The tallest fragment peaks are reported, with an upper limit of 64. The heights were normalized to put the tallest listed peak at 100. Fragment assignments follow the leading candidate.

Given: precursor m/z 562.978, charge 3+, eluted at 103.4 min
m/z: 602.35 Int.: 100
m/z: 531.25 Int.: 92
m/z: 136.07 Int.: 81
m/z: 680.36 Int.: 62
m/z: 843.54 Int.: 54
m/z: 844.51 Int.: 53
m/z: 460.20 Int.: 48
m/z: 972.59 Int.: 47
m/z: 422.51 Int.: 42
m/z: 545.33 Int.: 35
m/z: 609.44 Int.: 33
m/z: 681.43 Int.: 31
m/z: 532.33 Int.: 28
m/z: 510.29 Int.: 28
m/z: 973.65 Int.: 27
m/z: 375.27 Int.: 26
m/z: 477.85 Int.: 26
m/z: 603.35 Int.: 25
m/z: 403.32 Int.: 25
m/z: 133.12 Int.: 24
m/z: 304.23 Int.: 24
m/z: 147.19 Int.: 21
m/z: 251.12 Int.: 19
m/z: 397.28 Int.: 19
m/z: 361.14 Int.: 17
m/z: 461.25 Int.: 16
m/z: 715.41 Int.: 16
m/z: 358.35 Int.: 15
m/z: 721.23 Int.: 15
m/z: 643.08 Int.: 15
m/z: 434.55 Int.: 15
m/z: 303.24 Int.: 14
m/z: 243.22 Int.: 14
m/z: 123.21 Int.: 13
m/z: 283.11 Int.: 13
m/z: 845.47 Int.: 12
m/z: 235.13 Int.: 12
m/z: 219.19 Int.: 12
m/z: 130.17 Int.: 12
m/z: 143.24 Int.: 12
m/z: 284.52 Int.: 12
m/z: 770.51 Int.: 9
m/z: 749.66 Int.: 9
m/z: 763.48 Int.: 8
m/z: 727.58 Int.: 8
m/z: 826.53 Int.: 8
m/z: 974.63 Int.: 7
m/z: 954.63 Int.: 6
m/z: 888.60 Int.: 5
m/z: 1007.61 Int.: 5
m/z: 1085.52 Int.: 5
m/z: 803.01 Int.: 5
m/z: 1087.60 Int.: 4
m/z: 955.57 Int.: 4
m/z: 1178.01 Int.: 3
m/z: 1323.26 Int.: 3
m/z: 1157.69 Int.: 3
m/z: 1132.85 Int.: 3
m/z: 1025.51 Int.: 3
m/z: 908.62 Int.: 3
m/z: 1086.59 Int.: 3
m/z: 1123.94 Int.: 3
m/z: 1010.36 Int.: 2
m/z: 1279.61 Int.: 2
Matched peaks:
147.19  y1 +K
397.28  y3 +HL
510.29  y4 +L
609.44  y5 +V
680.36  y6 +A
843.54  y7 +Y
972.59  y8 +E
1085.52  y9 +I
643.08  y12++ +GAA
721.23  y14++ +GV
749.66  y15++ +G
304.23  b3 +(+26)-YGG
403.32  b4 +V
460.20  b5 +G
531.25  b6 +A
602.35  b7 +A
715.41  b8 +I
358.35  b8++
1007.61  b10 +EY
130.17  y1-NH3
243.22  y2-NH3
826.53  y7-NH3
954.63  y8-H2O
477.85  y8-H2O++
219.19  a2
375.27  a4
422.51  y7++ or b9++
136.07  immonium Y
461.25  b5 13C
532.33  b6 13C
603.35  b7 13C
681.43  y6 13C
973.65  y8 13C
1086.59  y9 13C
Best candidate: (+26)-YGGVGAAIEYAVLHLK (probable)
Modified residues: an acetaldehyde adduct on the N-terminus
Calculated monoisotopic mass: 1685.9141 Da
Explained intensity: 75%
Bonds covered: 14 of 15
Observed mass: 1685.912 Da
Order not shown by the fragments: H14-L15

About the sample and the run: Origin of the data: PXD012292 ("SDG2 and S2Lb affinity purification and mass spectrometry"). Taxon: Arabidopsis thaliana. Experimental condition: material: seedlings; time: 10 days old. Digestion enzyme: trypsin. The instrument used was Orbitrap Fusion. Expect fragment mass errors of up to 0.5 m/z.